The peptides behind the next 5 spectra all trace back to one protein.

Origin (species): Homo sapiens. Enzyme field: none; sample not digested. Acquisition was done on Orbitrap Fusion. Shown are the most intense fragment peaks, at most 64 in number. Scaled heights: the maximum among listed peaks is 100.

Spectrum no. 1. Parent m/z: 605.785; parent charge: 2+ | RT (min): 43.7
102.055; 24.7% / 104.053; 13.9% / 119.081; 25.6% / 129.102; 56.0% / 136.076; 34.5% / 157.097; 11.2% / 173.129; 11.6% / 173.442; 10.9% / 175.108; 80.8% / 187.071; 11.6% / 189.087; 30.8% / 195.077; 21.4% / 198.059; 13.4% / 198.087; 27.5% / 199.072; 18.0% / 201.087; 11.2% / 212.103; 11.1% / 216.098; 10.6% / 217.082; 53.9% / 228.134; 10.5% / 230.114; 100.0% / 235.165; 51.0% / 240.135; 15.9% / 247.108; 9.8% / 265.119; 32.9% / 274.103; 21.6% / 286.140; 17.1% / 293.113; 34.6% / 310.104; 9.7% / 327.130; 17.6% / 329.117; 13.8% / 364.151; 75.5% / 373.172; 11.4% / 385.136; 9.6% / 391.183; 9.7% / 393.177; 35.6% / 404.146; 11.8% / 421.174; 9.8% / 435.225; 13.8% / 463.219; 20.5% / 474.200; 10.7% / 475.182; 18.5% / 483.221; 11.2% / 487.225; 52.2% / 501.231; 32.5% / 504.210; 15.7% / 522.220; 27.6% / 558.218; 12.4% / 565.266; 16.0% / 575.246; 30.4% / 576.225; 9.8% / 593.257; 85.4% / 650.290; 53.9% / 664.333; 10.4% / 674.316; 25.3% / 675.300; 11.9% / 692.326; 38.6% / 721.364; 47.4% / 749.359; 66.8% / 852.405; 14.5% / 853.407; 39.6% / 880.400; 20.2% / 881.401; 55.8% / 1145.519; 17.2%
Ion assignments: 175.11 = y2 +GV, 391.18 = y4 +SE, 230.11 = b2 +TQ, 393.18 = b3 +Y, 522.22 = b4 +E, 593.26 = b5 +A, 692.33 = b6 +V, 157.10 = y2-18, 286.14 = y3-18, 373.17 = y4-18, 501.23 = y5-18, 212.10 = b2-18, 504.21 = b4-18, 575.25 = b5-18, 576.23 = b5-17, 674.32 = b6-18, 675.30 = b6-17, 565.27 = a5, 664.33 = a6, 274.10 = internal-SEG, 364.15 = internal-YEA, 421.17 = internal-QYE, 463.22 = internal-YEAV, 102.06 = imm. E, 136.08 = imm. Y
Possible sequences:
1. TQYEAVQSEGV (prob. 99%)
Looks chimeric with: TRNDYVMM[+15.9949]Y (2+), giving 329.12 = y2, 487.23 = b4, 650.29 = b5, 749.36 = b6, 880.40 = b7

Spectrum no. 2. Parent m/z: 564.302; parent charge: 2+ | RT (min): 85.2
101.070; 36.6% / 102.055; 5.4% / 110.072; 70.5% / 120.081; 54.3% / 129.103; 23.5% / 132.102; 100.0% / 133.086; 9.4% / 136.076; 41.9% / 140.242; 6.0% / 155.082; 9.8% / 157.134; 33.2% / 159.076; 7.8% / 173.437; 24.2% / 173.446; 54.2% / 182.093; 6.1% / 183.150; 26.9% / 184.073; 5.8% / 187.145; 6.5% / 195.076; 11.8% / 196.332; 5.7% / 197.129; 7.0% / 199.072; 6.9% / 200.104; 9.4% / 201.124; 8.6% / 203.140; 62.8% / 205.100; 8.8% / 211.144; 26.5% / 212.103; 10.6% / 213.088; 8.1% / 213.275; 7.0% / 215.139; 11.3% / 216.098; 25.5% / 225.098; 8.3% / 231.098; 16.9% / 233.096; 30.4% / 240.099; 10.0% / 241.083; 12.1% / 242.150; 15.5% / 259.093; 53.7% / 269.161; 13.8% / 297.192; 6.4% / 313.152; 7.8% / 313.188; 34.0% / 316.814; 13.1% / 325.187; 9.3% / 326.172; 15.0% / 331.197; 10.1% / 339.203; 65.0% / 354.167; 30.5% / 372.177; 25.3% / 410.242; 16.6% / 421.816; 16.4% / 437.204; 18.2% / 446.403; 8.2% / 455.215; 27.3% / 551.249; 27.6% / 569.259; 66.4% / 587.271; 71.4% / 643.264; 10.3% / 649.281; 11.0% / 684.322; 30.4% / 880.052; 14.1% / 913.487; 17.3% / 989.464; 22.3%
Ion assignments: 132.10 = y1 +I, 203.14 = y2 +A, 331.20 = y3 +Q, 259.09 = b2 +EE, 372.18 = b3 +I, 587.27 = b5 +TN, 684.32 = b6 +P, 313.19 = y3-18, 241.08 = b2-18, 354.17 = b3-18, 455.22 = b4-18, 569.26 = b5-18, 102.06 = a1, 231.10 = a2, 313.15 = internal-TNP, 325.19 = internal-NPL, 339.20 = internal-PLQ, 410.24 = internal-PLQA, 101.07 = imm. Q
Possible sequences:
1. EEITNPLQAI (prob. 99%)

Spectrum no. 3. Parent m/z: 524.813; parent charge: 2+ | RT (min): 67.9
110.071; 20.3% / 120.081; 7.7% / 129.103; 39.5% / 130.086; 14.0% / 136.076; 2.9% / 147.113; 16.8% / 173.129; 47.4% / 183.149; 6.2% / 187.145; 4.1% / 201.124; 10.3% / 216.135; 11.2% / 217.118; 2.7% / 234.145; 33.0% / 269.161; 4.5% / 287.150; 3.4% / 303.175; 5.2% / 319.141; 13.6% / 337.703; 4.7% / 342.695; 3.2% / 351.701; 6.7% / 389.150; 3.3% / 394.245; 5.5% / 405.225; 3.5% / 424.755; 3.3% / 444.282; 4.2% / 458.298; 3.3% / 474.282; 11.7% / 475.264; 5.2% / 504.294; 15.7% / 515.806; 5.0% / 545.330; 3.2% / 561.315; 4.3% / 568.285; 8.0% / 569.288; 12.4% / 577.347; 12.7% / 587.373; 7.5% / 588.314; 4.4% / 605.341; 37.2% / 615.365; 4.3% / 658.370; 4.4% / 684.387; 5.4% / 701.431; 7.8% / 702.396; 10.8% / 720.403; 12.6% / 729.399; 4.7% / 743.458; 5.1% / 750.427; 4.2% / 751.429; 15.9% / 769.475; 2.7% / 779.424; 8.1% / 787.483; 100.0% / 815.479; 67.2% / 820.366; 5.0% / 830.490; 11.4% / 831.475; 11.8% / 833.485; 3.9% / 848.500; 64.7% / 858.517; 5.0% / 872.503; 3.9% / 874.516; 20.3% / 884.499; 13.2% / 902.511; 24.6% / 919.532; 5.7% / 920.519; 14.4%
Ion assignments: 147.11 = y1 +K, 234.15 = y2 +S, 444.28 = y4 +PI, 545.33 = y5 +T, 701.43 = y6 +R, 848.50 = y7 +F, 424.76 = y7(2+), 201.12 = b2 +SI, 504.29 = b4 +FR, 605.34 = b5 +T, 303.18 = b5(2+), 702.40 = b6 +P, 351.70 = b6(2+), 815.48 = b7 +I, 902.51 = b8 +S, 129.10 = y1-18, 130.09 = y1-17, 216.14 = y2-18, 217.12 = y2-17, 830.49 = y7-18, 831.48 = y7-17, 588.31 = b5-17, 684.39 = b6-18, 342.70 = b6-18(2+), 884.50 = b8-18, 173.13 = a2, 577.35 = a5, 787.48 = a7, 874.52 = a8, 515.81 = prec-18(2+), 405.23 = internal-FRT, 120.08 = imm. F
Possible sequences:
1. SIFRTPISK (prob. 99%)

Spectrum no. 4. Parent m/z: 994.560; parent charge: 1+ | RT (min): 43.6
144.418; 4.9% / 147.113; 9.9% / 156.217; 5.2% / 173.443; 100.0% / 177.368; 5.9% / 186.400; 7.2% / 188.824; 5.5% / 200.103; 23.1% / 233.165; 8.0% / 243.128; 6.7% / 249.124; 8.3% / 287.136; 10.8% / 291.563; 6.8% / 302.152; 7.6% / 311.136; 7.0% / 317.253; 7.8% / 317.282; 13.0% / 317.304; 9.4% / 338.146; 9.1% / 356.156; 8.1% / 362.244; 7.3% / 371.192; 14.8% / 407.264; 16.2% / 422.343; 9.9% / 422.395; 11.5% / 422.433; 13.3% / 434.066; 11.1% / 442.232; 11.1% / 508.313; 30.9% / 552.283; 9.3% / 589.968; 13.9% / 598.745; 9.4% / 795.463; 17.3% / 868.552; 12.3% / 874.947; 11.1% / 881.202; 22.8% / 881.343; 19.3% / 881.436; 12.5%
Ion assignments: 147.11 = y1 +K, 407.26 = y3 +FI, 508.31 = y4 +T, 795.46 = y7 +SSL, 200.10 = b2 +AQ, 287.14 = b3 +S, 356.16 = b4-18
Possible sequences:
1. AQSSLTFIK (prob. 99%)

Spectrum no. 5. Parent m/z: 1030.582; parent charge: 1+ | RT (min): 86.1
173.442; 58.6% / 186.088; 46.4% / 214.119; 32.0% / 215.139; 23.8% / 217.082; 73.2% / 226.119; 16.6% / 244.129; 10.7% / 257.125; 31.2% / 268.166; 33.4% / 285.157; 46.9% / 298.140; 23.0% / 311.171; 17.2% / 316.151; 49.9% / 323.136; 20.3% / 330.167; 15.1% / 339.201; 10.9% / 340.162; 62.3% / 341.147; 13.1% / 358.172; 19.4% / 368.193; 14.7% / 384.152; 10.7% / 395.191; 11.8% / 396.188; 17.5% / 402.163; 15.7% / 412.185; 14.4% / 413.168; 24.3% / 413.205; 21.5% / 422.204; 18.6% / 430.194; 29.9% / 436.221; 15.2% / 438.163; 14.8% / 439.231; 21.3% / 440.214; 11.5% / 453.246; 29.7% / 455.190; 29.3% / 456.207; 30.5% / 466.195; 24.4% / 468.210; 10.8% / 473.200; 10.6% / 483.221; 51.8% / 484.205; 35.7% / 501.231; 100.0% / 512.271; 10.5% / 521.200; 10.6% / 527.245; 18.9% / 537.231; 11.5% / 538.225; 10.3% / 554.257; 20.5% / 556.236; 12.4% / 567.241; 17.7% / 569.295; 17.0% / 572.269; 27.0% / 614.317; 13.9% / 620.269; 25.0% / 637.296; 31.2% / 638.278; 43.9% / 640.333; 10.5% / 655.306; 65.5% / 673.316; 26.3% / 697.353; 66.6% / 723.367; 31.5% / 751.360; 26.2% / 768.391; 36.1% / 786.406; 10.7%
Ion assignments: 217.08 = b2 +SE, 316.15 = b3 +V, 430.19 = b4 +N, 501.23 = b5 +A, 572.27 = b6 +A, 673.32 = b7 +T, 786.41 = b8 +L, 483.22 = b5-18, 484.21 = b5-17, 554.26 = b6-18, 655.31 = b7-18, 768.39 = b8-18, 226.12 = internal-AAT-18, 244.13 = internal-AAT, 257.13 = internal-NAA, 285.16 = internal-VNA, 358.17 = internal-NAAT
Possible sequences:
1. SEVNAATLLL (prob. 99%)

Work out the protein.
Abnormal spindle-like microcephaly-associated protein (ASPM, Q8IZT6).